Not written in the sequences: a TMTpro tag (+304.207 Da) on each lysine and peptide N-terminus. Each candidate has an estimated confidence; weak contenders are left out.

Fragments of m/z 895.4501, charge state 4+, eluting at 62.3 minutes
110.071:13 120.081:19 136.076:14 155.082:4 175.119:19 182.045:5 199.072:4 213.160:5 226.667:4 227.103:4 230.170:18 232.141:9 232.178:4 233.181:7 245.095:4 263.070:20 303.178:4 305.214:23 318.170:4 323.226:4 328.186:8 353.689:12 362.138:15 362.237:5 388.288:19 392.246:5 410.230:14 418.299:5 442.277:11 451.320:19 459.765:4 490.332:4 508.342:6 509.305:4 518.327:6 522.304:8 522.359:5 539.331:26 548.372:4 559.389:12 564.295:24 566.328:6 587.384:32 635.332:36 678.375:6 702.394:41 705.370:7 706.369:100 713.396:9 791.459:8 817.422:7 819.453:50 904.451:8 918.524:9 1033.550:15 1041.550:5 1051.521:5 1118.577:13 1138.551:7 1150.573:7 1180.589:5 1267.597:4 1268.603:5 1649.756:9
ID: SGDAAIVDM(+15.99)VPGKPM(+15.99)CVESFSDYPPLGR, 0.99
Mods: oxidation on M9 and oxidation on M15 | Molecular formula: C144[13C]14H250N34[15N]4O49S3 | Theoretical neutral mass: 3577.7752 Da | Precursor mass error: -1.1 ppm | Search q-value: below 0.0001 | Residues the ladder does not order: G2-D3, P11-V17, P25-L26
Peaks accounted for: 120.08 [immonium F] | 136.08 [immonium Y] | 155.08 [internal PG] | 175.12 [y1] | 213.16 [internal IV] | 232.14 [y2] | 245.10 [internal PM(+15.99)] | 263.07 [internal DM(+15.99)] | 305.21 [cleaved tag] | 328.19 [internal IVD] | 362.14 [internal VDM(+15.99)] | 392.25 [b1] | 442.28 [y4] | 490.33 [internal GK] | 522.30 [y5-NH3] | 539.33 [y5] | 564.30 [b3] | 587.38 [internal PGK] | 635.33 [b4] | 678.38 [a5] | 702.39 [y6] | 706.37 [b5] | 791.46 [a6] | 817.42 [y7] | 819.45 [b6] | 904.45 [y8] | 918.52 [b7] | 1033.55 [b8] | 1051.52 [y9] | 1118.58 [y18-CH4SO(2+)] | 1138.55 [y10] | 1150.57 [y18(2+)] | 1180.59 [b9] | 1267.60 [y11] | 1268.60 [y11 isotope] | 1649.76 [y15-CH4SO]

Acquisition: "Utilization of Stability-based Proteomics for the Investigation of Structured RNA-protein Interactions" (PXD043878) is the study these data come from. The sample was obtained from Homo sapiens. Conditions of this sample: strain: LNCaP; material: nuclear lysate. The digesting enzyme was trypsin. MS instrument: Orbitrap Exploris 480 | fragmentation: HCD.